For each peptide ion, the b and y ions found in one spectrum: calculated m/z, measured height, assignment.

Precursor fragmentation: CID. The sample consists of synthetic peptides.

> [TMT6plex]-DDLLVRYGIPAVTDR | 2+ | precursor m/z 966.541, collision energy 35
345.197 <3%> "b1",
460.224 <10%> "b2",
573.308 <3%> "b3",
574.315 <1%> "y10 2+",
637.869 <1%> "b9 2+",
658.352 <9%> "y6",
680.391 <1%> "y12 2+",
686.392 <5%> "b4",
721.914 <3%> "b11 2+",
736.933 <79%> "y13 2+",
771.436 <5%> "y7",
785.461 <15%> "b5",
794.446 <100%> "y14 2+",
821.972 <2%> "b13 2+",
828.457 <4%> "y8",
879.485 <44%> "b14 2+",
941.562 <5%> "b6",
991.521 <7%> "y9",
1161.646 <2%> "b8",
1246.690 <3%> "y11",
1274.731 <6%> "b9",
1472.858 <2%> "y13",
1587.885 <1%> "y14",
1757.964 <19%> "b14"

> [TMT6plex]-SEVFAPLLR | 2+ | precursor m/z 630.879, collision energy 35
288.203 <3%> "y2",
317.202 <11%> "b1",
358.726 <1%> "y6 2+",
401.287 <6%> "y3",
446.245 <50%> "b2",
472.782 <3%> "y8 2+",
498.340 <19%> "y4",
545.313 <30%> "b3",
569.377 <15%> "y5",
692.382 <40%> "b4",
716.445 <34%> "y6",
763.419 <100%> "b5",
815.514 <48%> "y7",
860.472 <7%> "b6",
944.556 <19%> "y8",
973.556 <42%> "b7",
1086.640 <29%> "b8"

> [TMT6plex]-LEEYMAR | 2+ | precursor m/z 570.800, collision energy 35
175.119 <21%> "y1",
246.156 <3%> "y2",
343.254 <24%> "b1",
377.197 <4%> "y3",
472.297 <55%> "b2",
540.260 <100%> "y4",
601.339 <96%> "b3",
669.302 <47%> "y5",
764.403 <94%> "b4",
798.345 <49%> "y6",
895.443 <92%> "b5",
966.480 <68%> "b6"

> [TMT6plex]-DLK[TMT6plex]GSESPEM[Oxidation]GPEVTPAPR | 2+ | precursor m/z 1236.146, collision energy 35
440.262 <7%> "y4",
541.309 <7%> "y5",
640.378 <14%> "y6",
815.539 <21%> "b3",
866.473 <7%> "y8",
923.495 <14%> "y9",
1007.509 <14%> "y17 2+",
1064.051 <100%> "y18 2+",
1070.530 <14%> "y10",
1088.635 <43%> "b6",
1175.667 <21%> "b7",
1296.625 <14%> "y12",
1383.657 <21%> "y13",
1401.763 <29%> "b9",
1656.753 <7%> "y16"

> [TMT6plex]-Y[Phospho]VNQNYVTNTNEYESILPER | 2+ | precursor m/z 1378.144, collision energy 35
401.214 <20%> "y3",
473.200 <17%> "b1",
514.298 <34%> "y4",
572.268 <13%> "b2",
627.382 <8%> "y5",
686.311 <20%> "b3",
714.414 <52%> "y6",
814.370 <20%> "b4",
832.910 <2%> "y14 2+",
843.457 <16%> "y7",
928.413 <40%> "b5",
971.463 <1%> "y16 2+",
1006.520 <55%> "y8",
1035.492 <2%> "y17 2+",
1091.476 <57%> "b6",
1092.514 <24%> "y18 2+",
1135.563 <23%> "y9",
1190.544 <83%> "b7",
1249.606 <30%> "y10",
1291.592 <6%> "b8",
1350.654 <35%> "y11",
1405.635 <16%> "b9",
1464.697 <45%> "y12",
1506.683 <4%> "b10",
1565.744 <100%> "y13",
1620.726 <10%> "b11",
1664.813 <46%> "y14",
1749.768 <19%> "b12",
1827.876 <24%> "y15",
1912.832 <8%> "b13",
1941.919 <16%> "y16"

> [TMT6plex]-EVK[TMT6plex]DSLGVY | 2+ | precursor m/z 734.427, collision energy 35
359.213 <4%> "b1",
458.281 <2%> "b2",
465.787 <87%> "b4 2+",
509.303 <9%> "b5 2+",
565.845 <14%> "b6 2+",
594.355 <42%> "b7 2+",
643.890 <100%> "b8 2+",
653.314 <11%> "y6",
930.566 <4%> "b4",
1010.572 <3%> "y7",
1109.640 <4%> "y8",
1130.682 <2%> "b6",
1187.704 <1%> "b7"

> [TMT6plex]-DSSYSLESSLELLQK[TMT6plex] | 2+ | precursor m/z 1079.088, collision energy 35
345.197 <17%> "b1",
376.276 <28%> "y1",
432.229 <12%> "b2",
504.334 <42%> "y2",
519.261 <22%> "b3",
617.418 <45%> "y3",
682.325 <33%> "b4",
730.502 <58%> "y4",
769.357 <54%> "b5",
859.545 <42%> "y5",
863.477 <1%> "y13 2+",
882.441 <42%> "b6",
972.629 <28%> "y6",
1011.483 <100%> "b7",
1059.661 <24%> "y7",
1098.515 <29%> "b8",
1146.693 <98%> "y8",
1185.547 <21%> "b9",
1275.736 <55%> "y9",
1298.631 <19%> "b10",
1388.820 <27%> "y10",
1427.674 <69%> "b11",
1475.852 <47%> "y11",
1540.758 <45%> "b12",
1638.915 <14%> "y12",
1653.842 <31%> "b13",
1725.947 <9%> "y13",
1781.901 <20%> "b14",
1812.979 <24%> "y14"

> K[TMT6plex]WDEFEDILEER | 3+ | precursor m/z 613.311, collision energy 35
175.119 <3%> "y1",
273.648 <4%> "y4 2+",
304.162 <17%> "y2",
330.189 <6%> "y5 2+",
387.703 <3%> "y6 2+",
394.711 <9%> "b4 2+",
433.204 <64%> "y3",
452.225 <8%> "y7 2+",
468.245 <19%> "b5 2+",
525.759 <21%> "y8 2+",
532.766 <53%> "b6 2+",
544.344 <16%> "b2",
546.288 <50%> "y4",
590.280 <42%> "y9 2+",
646.822 <96%> "b8 2+",
659.372 <21%> "y5",
703.364 <100%> "b9 2+",
740.833 <1%> "y11 2+",
767.885 <42%> "b10 2+",
774.399 <35%> "y6",
788.414 <12%> "b4",
832.406 <31%> "b11 2+",
903.442 <20%> "y7",
935.482 <4%> "b5",
1050.510 <6%> "y8",
1179.553 <1%> "y9"